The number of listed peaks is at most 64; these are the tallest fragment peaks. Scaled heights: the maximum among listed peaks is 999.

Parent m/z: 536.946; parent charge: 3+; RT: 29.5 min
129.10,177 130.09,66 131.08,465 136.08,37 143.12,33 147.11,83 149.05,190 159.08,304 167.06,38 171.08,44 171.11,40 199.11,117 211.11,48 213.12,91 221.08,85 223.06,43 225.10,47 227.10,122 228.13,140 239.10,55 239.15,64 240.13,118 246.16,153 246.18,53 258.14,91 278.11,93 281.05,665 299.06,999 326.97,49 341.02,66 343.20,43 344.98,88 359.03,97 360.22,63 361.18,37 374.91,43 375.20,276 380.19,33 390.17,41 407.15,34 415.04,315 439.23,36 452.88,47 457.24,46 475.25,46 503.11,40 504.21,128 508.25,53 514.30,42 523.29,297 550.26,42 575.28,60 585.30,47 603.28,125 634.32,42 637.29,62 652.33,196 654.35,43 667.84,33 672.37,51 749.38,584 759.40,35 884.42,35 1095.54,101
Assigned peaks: 147.11 [y1] | 246.18 [y2] | 360.22 [y3] | 523.29 [y4] | 652.33 [y5] | 749.38 [y6] | 375.20 [y6²⁺] | 1095.54 [y10] | 159.08 [b2] | 258.14 [b3] | 514.30 [b5] | 672.37 [b7] | 759.40 [b8] | 129.10 [y1-H2O] | 130.09 [y1-NH3] | 343.20 [y3-NH3] | 634.32 [y5-H2O] | 667.84 [y12-NH3²⁺] | 240.13 [b3-H2O] | 131.08 [a2] | 390.17 [int PEY] | 504.21 [int PEYN] | 603.28 [int PEYNV] | 136.08 [imm. Y]
Peptide call: SAVQKGTSTPEYNVK
Confidence: 99%
Elemental formula: C69H113N19O25
From protein: Calpain-5 (CAPN5, O15484)
Protein's organism: Homo sapiens
Stretches of unproven order: S1-A2, Q4-K5, G6-T7

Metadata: Derived from Homo sapiens. The protein sample was treated with trypsin for digestion. Fragmentation = HCD.